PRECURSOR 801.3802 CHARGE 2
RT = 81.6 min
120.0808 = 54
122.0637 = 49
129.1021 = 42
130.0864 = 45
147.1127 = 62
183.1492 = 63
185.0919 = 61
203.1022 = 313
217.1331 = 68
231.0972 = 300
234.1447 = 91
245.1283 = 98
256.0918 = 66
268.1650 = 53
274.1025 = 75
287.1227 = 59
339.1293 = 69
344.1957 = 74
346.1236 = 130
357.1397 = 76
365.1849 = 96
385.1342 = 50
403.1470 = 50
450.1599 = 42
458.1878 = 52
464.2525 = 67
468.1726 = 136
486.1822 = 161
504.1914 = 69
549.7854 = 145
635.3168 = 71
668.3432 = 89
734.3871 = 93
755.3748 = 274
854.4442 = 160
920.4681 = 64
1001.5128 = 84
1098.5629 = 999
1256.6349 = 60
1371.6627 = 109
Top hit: TEDGTPFVSGFVMSK
How sure: almost certain
Other possibilities: -
Modifications: none
Calculated mass: 1600.7443 Da
Cleavages seen: 12 of 14
Measured neutral mass: 1600.746 Da
Peak identities: 147.1127 (y(1)) | 234.1447 (y(2)) | 365.1849 (y(3)) | 464.2525 (y(4)) | 668.3432 (y(6)) | 755.3748 (y(7)) | 854.4442 (y(8)) | 1001.5128 (y(9)) | 1098.5629 (y(10)) | 549.7854 (y(10)++) | 1256.6349 (y(12)) | 1371.6627 (y(13)) | 231.0972 (b(2)) | 346.1236 (b(3)) | 403.1470 (b(4)) | 504.1914 (b(5)) | 129.1021 (y(1)-H2O) | 130.0864 (y(1)-NH3) | 385.1342 (b(4)-H2O) | 486.1822 (b(5)-H2O) | 203.1022 (a(2)) | 217.1331 (int PF-CO) | 245.1283 (int PF) | 256.0918 (int DGT-H2O) | 274.1025 (int DGT) | 344.1957 (int PFV) | 635.3168 (int PFVSGF) | 120.0808 (immonium F)

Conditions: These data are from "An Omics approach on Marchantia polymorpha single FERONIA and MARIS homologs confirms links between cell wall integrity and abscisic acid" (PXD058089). The sample analysed here came from Marchantia polymorpha. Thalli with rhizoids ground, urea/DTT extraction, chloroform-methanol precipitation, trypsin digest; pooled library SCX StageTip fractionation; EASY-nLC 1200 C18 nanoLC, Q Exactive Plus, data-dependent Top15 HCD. Experimental condition: run type: fraction series; material: thallus with rhizoids; pooled conditions: Tak-1, Tak-2, Mpfer-1, Mpmri-1; extract: strong cation exchange fractionation; fraction: SCX fraction 5. The digestion used trypsin. Spectra from Q Exactive Plus, fragmentation method HCD.